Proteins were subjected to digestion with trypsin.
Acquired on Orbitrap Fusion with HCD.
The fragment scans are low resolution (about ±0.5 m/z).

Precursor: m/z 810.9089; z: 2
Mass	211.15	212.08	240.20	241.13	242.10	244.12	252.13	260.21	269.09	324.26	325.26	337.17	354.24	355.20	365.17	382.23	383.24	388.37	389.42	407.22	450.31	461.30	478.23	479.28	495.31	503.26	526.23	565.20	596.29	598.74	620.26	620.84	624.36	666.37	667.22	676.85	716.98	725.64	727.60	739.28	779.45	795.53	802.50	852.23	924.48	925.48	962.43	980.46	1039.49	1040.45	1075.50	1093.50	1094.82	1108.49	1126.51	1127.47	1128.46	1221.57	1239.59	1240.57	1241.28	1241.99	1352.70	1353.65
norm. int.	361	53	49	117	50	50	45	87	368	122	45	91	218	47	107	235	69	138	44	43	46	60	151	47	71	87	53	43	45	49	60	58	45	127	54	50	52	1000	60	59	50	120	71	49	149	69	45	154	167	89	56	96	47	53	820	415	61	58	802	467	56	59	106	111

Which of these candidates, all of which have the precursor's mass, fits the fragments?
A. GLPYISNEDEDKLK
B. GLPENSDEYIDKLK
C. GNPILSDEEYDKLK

C. The matched b and y ions number 8 for A, 8 for B and 16 for C.

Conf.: 99%
Peak annotations: 241.13 [a3] | 252.13 [b3-NH3] | 260.21 [y2] | 269.09 [b3] | 354.24 [a4] | 365.17 [b4-NH3] | 382.23 [b4] | 383.24 [b4 13C] | 388.37 [y3] | 389.42 [y3 13C] | 478.23 [b5-NH3] | 479.28 [b5-NH3 13C] | 495.31 [b5] | 503.26 [y4] | 565.20 [b6-NH3] | 620.26 [y10++] | 666.37 [y5] | 667.22 [y5 13C] | 676.85 [y11++] | 725.64 [y12++] | 795.53 [y6] | 924.48 [y7] | 925.48 [y7 13C] | 1039.49 [y8] | 1040.45 [y8 13C] | 1108.49 [y9-H2O] | 1126.51 [y9] | 1127.47 [y9 13C] | 1221.57 [y10-H2O] | 1239.59 [y10] | 1240.57 [y10 13C] | 1352.70 [y11] | 1353.65 [y11 13C]